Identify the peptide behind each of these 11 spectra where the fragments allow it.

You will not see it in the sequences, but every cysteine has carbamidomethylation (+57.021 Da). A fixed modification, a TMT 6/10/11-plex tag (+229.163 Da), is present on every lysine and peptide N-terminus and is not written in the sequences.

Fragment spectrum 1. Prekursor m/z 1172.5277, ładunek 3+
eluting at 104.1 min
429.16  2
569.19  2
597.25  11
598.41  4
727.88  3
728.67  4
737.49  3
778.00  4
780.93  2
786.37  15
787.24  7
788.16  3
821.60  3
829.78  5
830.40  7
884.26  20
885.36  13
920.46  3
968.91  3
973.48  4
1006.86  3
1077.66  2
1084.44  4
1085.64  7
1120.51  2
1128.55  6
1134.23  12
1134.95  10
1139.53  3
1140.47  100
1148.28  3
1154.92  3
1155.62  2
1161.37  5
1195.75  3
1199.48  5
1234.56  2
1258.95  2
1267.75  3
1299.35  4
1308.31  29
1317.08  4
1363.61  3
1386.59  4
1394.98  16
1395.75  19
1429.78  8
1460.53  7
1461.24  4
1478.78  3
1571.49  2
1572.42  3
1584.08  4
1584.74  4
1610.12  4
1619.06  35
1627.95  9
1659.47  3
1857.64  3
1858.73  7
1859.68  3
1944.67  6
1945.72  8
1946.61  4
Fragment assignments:
884.26,y7
1084.44,y9
1571.49,y14
829.78,y15++
968.91,y17++
429.16,b2
597.25,b4
1234.56,b10
1363.61,b11
1857.64,b15
1944.67,b16
1394.98,b24++
780.93,y15-H3PO4++
1619.06,b28-NH3++
786.37,y7-H3PO4 or y14++
598.41,b4 isotope
1945.72,b16 isotope
Assignment: AQPAPPELNSESEDYSPSSSETVRSPNS(ph)PF (0.50) / AQPAPPELNSESEDYSPSSSETVRS(ph)PNSPF (0.40)
The fragments leave the site open.
Protein: Serine/threonine-protein kinase DCLK1 (Dclk1, Q9JLM8); Protein positions: 727-756; Measured neutral mass: 3514.561 Da

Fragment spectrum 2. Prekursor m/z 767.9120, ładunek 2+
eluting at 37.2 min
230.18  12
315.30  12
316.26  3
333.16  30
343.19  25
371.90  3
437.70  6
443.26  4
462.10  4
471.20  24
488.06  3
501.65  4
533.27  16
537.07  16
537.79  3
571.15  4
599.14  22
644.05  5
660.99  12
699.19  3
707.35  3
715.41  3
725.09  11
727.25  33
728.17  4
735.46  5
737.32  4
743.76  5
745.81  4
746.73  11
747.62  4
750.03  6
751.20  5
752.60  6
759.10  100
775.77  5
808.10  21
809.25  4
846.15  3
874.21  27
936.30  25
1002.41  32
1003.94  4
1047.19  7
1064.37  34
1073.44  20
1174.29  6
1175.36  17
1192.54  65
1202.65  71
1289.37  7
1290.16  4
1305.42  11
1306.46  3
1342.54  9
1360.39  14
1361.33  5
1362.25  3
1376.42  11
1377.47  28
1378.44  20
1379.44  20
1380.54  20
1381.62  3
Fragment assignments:
333.16,y3
462.10,y4
533.27,y5
660.99,y6
808.10,y7
936.30,y8
1064.37,y9
1192.54,y10
343.19,b1
471.20,b2
599.14,b3
727.25,b4
874.21,b5
1002.41,b6
1073.44,b7
1202.65,b8
1289.37,b9
1360.39,b10
644.05,y6-NH3
1175.36,y10-NH3
1342.54,b10-H2O
315.30,a1
443.26,a2
571.15,a3
699.19,a4
759.10,prec-H2O++
728.17,b4 isotope
809.25,y7 isotope
1361.33,b10 isotope
Assignment: LQQQFQAESAR (0.99)
Precursor mass error: -0.5 ppm; Matched intensity: 71%; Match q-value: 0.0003; Protein: Microtubule-associated tumor suppressor candidate 2 homolog (Mtus2, Q3UHD3); Protein positions: 1088-1098; Measured neutral mass: 1533.809 Da

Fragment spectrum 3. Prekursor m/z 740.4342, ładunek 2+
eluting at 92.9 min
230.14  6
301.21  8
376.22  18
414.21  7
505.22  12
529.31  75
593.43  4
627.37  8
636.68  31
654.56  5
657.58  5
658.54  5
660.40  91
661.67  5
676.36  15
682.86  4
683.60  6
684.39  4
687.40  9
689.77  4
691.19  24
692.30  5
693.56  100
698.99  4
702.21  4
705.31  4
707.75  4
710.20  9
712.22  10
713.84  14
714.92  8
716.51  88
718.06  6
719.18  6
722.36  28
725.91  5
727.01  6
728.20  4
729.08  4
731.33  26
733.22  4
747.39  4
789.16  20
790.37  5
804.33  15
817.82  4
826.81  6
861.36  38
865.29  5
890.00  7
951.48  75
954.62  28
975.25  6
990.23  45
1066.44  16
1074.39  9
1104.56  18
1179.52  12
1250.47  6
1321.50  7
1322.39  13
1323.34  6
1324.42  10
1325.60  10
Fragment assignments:
376.22,y1
505.22,y2
691.19,y3
804.33,y4
951.48,y5
1066.44,y6
1179.52,y7
301.21,b1
414.21,b2
529.31,b3
676.36,b4
789.16,b5
1104.56,b7
731.33,prec-H2O++
692.30,y3 isotope
Assignment: ALDFLWEK (0.99)
Precursor mass error: -0.0 ppm; Matched intensity: 33%; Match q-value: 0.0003; Protein: ER degradation-enhancing alpha-mannosidase-like protein 3 (Edem3, Q2HXL6); Protein positions: 256-263; Measured neutral mass: 1478.854 Da

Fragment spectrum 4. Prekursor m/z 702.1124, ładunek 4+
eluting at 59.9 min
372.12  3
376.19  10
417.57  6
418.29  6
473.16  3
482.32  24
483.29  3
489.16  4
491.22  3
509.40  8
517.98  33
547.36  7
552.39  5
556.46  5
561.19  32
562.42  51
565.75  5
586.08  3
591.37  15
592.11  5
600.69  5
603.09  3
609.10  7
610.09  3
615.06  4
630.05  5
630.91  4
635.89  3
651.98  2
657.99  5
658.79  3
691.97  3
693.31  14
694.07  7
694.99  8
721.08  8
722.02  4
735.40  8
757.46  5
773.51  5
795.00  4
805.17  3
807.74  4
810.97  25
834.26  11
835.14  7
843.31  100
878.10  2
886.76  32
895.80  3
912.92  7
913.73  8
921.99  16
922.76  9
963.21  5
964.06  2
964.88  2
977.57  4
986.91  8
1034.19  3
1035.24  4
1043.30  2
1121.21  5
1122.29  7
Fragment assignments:
376.19,y1
489.16,y2
843.31,y12++
562.42,y12+++
886.76,y13++
591.37,y13+++
921.99,y14++
986.91,y15++
561.19,b3
721.08,b4
834.26,b5
963.21,b6
482.32,b6++
517.98,b7++
693.31,a4
722.02,b4 isotope
835.14,b5 isotope
964.06,b6 isotope
Assignment: NCGCLEASPSLEQLREENLK (0.99)
Precursor mass error: +0.1 ppm; Matched intensity: 62%; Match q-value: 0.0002; Protein: Arginine--tRNA ligase, cytoplasmic (Rars1, Q9D0I9); Protein positions: 31-50; Measured neutral mass: 2804.420 Da

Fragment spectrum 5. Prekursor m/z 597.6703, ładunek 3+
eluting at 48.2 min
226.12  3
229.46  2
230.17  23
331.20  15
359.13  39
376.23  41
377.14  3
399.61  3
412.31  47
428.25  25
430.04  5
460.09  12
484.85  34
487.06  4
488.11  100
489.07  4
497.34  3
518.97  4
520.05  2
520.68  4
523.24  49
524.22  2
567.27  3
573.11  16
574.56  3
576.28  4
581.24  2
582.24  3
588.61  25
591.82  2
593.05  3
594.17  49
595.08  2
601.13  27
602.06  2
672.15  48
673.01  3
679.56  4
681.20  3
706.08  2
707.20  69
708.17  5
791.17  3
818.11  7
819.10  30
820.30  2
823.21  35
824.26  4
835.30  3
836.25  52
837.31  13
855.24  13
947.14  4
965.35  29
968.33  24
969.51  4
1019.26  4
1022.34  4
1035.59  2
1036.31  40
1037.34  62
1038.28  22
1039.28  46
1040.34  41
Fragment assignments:
823.21,y8
412.31,y8++
497.34,y10++
855.24,b7
428.25,b7++
968.33,b8
484.85,b8++
588.61,b10-H2O++
460.09,y9-H2O++ or y9-NH3++
824.26,y8 isotope
969.51,b8 isotope
Assignment: APATEVGLPQPAPSAR (0.90)
Precursor mass error: +0.1 ppm; Matched intensity: 20%; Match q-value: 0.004; Protein: Proline rich 36 (Prr36, E9PV26); Protein positions: 218-233; Measured neutral mass: 1789.989 Da

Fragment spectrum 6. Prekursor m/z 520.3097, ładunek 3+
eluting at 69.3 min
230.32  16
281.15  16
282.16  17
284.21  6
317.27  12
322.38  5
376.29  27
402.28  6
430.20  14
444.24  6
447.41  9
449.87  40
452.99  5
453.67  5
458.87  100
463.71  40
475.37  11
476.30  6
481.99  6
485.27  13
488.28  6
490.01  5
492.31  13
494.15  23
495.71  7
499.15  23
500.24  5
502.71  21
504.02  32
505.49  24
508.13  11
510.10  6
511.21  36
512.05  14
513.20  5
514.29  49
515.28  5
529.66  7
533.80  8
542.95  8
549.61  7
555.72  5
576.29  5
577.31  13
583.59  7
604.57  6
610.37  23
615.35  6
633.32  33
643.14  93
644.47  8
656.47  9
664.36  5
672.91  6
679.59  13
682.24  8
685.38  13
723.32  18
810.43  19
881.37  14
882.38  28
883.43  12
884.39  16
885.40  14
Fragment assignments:
376.29,y1
475.37,y2
576.29,y3
633.32,y4
317.27,y4++
458.87,y6++
643.14,b3
463.71,b5++
492.31,b6++
542.95,b7++
449.87,y6-H2O++
488.28,b2-H2O
533.80,b7-H2O++
514.29,prec-H2O+++
Assignment: IYHPWGTVK (0.95)
Precursor mass error: -0.0 ppm; Matched intensity: 42%; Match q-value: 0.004; Protein: E3 ubiquitin-protein ligase Trim36 (Trim36, Q80WG7); Protein positions: 185-193; Measured neutral mass: 1557.907 Da

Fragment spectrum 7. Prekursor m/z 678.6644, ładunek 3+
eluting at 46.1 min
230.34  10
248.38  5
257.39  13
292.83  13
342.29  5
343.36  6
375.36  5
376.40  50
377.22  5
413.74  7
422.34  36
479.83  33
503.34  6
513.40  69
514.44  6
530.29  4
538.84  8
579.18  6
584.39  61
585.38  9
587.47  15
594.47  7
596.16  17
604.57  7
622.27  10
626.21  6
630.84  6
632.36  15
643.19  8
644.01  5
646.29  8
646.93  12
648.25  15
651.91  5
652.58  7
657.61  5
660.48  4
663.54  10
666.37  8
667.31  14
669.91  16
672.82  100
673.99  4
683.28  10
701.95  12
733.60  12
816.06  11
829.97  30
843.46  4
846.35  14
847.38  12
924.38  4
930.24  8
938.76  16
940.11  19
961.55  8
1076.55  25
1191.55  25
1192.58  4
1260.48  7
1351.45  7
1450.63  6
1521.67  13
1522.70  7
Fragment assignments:
376.40,y1
513.40,y2
257.39,y2++
584.39,y3
292.83,y3++
342.29,y4++
843.46,y5
422.34,y5++
479.83,y6++
594.47,y8++
701.95,y10++
846.35,y12++
343.36,b1
503.34,b2
632.36,b3
961.55,b6
1076.55,b7
538.84,b7++
1191.55,b8
596.16,b8++
1351.45,b9
1450.63,b10
1521.67,b11
829.97,b12++
666.37,y4-NH3
587.47,b8-H2O++
667.31,b9-H2O++
672.82,prec-H2O+++
377.22,y1 isotope
514.44,y2 isotope
585.38,y3 isotope
1192.58,b8 isotope
1522.70,b11 isotope
Assignment: LCETNNDDCVAHK (0.99)
Precursor mass error: +0.1 ppm; Matched intensity: 71%; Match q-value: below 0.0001; Protein: Slit homolog 3 protein (Slit3, Q9WVB4); Protein positions: 1070-1082; Measured neutral mass: 2032.971 Da

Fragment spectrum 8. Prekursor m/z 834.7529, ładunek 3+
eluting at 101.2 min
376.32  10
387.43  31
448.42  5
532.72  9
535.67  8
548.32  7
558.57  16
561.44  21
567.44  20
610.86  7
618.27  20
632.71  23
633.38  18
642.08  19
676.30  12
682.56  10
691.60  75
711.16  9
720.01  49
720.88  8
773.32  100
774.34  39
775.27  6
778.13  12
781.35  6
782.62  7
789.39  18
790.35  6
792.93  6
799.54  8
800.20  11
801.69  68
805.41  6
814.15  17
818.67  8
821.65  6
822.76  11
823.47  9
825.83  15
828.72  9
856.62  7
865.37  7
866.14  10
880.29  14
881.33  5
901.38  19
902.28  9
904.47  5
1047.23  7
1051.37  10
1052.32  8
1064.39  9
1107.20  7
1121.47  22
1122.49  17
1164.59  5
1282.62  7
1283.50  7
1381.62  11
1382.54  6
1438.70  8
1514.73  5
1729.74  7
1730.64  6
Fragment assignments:
376.32,y1
548.32,y3
773.32,y5
387.43,y5++
901.38,y6
1064.39,y7
532.72,y7++
1121.47,y8
561.44,y8++
610.86,y9++
805.41,b5
1282.62,b10
642.08,b10++
1381.62,b11
691.60,b11++
1438.70,b12
720.01,b12++
801.69,b13++
1729.74,b14
865.37,b14++
567.44,b9-H2O++
632.71,b10-H2O++
676.30,y4 or b4
828.72,prec-H2O+++
774.34,y5 isotope
902.28,y6 isotope
1122.49,y8 isotope
1283.50,b10 isotope
1382.54,b11 isotope
1730.64,b14 isotope
Assignment: ALMMESGTTMVGYQPQGDK (0.99)
Precursor mass error: -0.1 ppm; Matched intensity: 66%; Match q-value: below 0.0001; Protein: Glutamate decarboxylase 1 (Gad1, P48318); Protein positions: 543-561; Measured neutral mass: 2501.237 Da

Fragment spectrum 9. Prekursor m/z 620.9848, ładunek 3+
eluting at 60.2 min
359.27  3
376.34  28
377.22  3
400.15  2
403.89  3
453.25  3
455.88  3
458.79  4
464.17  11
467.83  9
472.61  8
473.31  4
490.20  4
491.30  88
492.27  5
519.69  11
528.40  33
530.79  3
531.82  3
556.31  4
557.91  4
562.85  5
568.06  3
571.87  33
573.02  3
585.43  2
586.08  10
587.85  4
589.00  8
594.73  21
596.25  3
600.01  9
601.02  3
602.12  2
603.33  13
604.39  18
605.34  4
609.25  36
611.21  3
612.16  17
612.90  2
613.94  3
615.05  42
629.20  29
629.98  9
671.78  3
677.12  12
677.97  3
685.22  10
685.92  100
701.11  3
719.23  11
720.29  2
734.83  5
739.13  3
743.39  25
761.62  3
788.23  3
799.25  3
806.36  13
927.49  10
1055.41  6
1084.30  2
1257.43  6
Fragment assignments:
376.34,y1
491.30,y2
604.39,y3
719.23,y4
806.36,y5
403.89,y5++
467.83,y6++
531.82,y7++
589.00,y8++
556.31,b2
685.22,b3
799.25,b4
927.49,b5
464.17,b5++
1055.41,b6
571.87,b7++
1257.43,b8
629.20,b8++
685.92,b9++
743.39,b10++
359.27,y1-NH3
473.31,y2-H2O
677.12,b9-H2O++
519.69,b6-H2O++ or b6-NH3++
528.40,b6++ or a2
615.05,prec-H2O+++
377.22,y1 isotope
492.27,y2 isotope
605.34,y3 isotope
720.29,y4 isotope
Assignment: YYENQQSDLDK (0.99)
Precursor mass error: +1.0 ppm; Matched intensity: 72%; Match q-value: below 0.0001; Protein: NADP-dependent malic enzyme, mitochondrial (Me3, Q8BMF3); Protein positions: 96-106; Measured neutral mass: 1859.933 Da

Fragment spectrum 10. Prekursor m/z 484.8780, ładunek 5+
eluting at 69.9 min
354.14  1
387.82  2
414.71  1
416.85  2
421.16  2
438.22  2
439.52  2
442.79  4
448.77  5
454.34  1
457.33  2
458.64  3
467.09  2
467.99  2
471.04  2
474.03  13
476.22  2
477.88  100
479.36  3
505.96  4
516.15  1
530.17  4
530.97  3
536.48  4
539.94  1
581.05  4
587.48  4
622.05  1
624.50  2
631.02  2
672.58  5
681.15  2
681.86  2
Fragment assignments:
474.03,y8++
581.05,y10++
624.50,y11++
Assignment: ETLRPLAYSTLADLVHHVR (0.90)
Precursor mass error: -0.1 ppm; Matched intensity: 10%; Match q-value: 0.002; Protein: Transformation/transcription domain-associated protein (Trrap, A0A1D5RLL4); Protein positions: 369-387; Measured neutral mass: 2419.354 Da

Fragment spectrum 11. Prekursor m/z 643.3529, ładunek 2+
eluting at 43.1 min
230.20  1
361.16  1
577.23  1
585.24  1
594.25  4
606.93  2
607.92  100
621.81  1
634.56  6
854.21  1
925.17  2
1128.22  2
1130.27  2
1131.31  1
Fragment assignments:
577.23,y3
925.17,y6
361.16,b1
Assignment: MANYSNK (0.90)
Precursor mass error: +0.8 ppm; Matched intensity: 4%; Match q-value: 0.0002; Protein: Pyruvate dehydrogenase phosphatase regulatory subunit, mitochondrial (Pdpr, Q7TSQ8); Protein positions: 100-106; Measured neutral mass: 1284.691 Da

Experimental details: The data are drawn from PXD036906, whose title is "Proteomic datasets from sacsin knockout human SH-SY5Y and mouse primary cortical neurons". Derived from Mus musculus. The protease here was trypsin. The data were collected using CID fragmentation. Low-resolution MS/MS; allow 0.5 m/z on fragment masses.